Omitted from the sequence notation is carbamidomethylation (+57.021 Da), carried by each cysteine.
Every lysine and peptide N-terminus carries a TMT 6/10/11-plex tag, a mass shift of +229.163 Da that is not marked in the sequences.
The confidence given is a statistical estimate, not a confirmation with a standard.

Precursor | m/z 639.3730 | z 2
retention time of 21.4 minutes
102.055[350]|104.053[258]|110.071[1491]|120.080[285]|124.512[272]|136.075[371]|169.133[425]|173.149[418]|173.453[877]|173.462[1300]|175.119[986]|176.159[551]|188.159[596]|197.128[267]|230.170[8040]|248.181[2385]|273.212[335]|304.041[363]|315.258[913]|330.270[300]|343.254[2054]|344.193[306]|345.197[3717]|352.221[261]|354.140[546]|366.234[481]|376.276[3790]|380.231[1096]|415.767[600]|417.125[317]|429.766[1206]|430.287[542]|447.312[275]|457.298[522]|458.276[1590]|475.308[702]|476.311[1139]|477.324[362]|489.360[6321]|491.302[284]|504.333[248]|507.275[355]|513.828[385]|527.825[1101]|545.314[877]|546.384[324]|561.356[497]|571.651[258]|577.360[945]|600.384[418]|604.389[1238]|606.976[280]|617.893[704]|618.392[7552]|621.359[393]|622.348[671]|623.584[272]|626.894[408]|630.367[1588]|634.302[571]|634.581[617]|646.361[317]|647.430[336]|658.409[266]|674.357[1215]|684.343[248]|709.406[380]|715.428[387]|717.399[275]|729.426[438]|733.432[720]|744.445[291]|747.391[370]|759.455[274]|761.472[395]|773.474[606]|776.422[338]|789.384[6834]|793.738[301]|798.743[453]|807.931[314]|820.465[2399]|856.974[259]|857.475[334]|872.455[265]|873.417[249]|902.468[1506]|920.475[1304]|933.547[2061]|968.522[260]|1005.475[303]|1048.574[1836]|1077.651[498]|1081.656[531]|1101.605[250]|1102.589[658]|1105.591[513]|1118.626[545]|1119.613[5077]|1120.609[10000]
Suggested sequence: DISEDIK - 0.90; or DISEDLK - 0.10
Modifications: only the fixed ones | Mass error: +2.7 ppm | Matched intensity: 38% | Bonds covered: 6 of 6 | Stretches of unproven order: none
Annotated peaks (first sequence): 376.276 (y1), 489.360 (y2), 604.389 (y3), 733.432 (y4), 820.465 (y5), 933.547 (y6), 345.197 (b1), 545.314 (b3), 674.357 (b4), 789.384 (b5), 902.468 (b6), 430.287 (a2), 646.361 (a4), 630.367 (precursor-H2O^2), 102.055 (imm(E)), 230.170 (cleaved tag)

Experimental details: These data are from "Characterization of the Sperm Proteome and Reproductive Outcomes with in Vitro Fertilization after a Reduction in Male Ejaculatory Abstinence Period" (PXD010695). Taxonomy: Homo sapiens. Sample details: material: sperm from semen; clinical group: normal. Proteolysis: trypsin. Data were collected with HCD fragmentation on Orbitrap Fusion.